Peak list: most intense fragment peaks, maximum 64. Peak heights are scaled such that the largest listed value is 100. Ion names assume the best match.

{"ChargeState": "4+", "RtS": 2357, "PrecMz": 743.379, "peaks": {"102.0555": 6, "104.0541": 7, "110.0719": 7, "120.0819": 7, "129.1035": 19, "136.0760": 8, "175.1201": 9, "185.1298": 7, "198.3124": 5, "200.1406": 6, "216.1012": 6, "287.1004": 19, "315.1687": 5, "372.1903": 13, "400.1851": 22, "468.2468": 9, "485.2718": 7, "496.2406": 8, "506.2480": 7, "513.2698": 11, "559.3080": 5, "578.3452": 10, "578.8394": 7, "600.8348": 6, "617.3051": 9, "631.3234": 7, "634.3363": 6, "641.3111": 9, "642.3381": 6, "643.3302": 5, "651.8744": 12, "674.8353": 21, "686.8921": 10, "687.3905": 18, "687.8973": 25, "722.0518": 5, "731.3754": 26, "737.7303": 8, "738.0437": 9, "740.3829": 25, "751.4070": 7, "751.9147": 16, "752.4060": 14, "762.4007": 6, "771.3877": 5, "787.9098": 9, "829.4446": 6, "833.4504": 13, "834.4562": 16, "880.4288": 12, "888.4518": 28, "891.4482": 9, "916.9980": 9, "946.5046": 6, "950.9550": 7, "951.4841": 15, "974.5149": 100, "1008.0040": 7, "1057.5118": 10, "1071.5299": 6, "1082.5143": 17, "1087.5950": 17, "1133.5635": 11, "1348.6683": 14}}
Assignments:
888.4518	y15 2+
731.3754	y12 2+
740.3829	b6
674.8353	y11 2+
1082.5143	b10
951.4841	b9
1348.6683	y11
1133.5635	y9
787.9098	y13 2+
175.1201	y1
617.3051	y5-NH3
641.3111	b5
891.4482	y7
104.0541	immonium M
120.0819	immonium F
506.2480	y4
631.3234	y10 2+
110.0719	immonium H
102.0555	immonium E
762.4007	y6
634.3363	y5
315.1687	int ISN
Candidates:
* VFEHQVPGGMISNLISQLEEQKAMER (prob. 99%)
Share of listed intensity explained: 34% | From protein: Acetyl-CoA carboxylase (DEACI_2500, A0A8S0WGS3) | Protein positions: 291-316 | Measured neutral mass: 2969.487 Da

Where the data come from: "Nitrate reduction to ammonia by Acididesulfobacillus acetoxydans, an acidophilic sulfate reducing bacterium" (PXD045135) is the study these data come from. The sample was prepared from Acididesulfobacillus acetoxydans. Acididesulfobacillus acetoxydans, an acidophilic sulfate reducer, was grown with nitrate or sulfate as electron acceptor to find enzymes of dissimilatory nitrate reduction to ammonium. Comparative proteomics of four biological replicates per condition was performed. The sample: strain: DSM 29876; material: cells; medium: anoxic basal medium with glycerol and yeast extract; time: mid-exponential phase; treatment: nitrate as electron acceptor (20 mM nitrate). enzyme=trypsin. The instrument in this experiment was Orbitrap Exploris 480; ions were fragmented by HCD.